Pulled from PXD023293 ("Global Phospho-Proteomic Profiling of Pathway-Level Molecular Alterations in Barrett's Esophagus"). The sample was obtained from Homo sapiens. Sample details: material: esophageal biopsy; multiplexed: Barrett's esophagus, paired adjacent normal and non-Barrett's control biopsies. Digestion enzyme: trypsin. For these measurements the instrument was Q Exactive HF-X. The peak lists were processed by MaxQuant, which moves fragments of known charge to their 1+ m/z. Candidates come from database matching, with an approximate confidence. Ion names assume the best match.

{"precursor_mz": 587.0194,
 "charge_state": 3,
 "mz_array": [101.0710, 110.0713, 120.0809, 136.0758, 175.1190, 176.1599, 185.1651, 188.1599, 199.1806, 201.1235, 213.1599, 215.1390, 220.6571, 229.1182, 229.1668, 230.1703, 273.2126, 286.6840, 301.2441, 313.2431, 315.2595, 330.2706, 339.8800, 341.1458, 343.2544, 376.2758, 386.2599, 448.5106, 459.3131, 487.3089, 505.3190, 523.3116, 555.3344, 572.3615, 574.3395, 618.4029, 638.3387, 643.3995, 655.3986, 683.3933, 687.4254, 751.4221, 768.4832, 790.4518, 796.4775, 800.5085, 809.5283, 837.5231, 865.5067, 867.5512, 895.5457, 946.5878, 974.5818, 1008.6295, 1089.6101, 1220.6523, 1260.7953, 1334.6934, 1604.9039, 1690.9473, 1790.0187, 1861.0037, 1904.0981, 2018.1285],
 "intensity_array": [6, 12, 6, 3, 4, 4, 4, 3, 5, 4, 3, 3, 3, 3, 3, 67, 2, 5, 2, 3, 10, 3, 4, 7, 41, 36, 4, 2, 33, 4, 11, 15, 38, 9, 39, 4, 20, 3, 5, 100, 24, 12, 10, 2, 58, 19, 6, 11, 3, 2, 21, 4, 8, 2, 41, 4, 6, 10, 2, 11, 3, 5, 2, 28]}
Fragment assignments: 376.2758 (y1) | 523.3116 (y2) | 638.3387 (y3) | 751.4221 (y4) | 343.2544 (b1) | 555.3344 (b3) | 683.3933 (b4) | 796.4775 (b5) | 895.5457 (b6) | 1008.6295 (b7) | 459.3131 (y2-CH4SO) | 574.3395 (y3-CH4SO) | 687.4254 (y4-CH4SO) | 800.5085 (y5-CH4SO) | 315.2595 (a1) | 655.3986 (a4) | 768.4832 (a5) | 867.5512 (a6) | 185.1651 (int. LV-CO) | 201.1235 (int. LD-CO) | 213.1599 (int. LV) | 229.1182 (int. LD) | 341.1458 (int. PDQ) | 101.0710 (imm Q) | 230.1703 (whole tag)
Top hit: (+229.16)-IPDQLVILDM(+15.99)K(+229.16)
Probability: 0.99
Formula: C74[13C]8H141N15[15N]2O22S; Theoretical neutral mass: 1758.0367 Da; Backbone bonds with an ion: 9 of 10; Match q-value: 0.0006; Taxon: Homo sapiens; Neutral mass: 1758.036 Da; Residues whose order the peaks leave open: P2-D3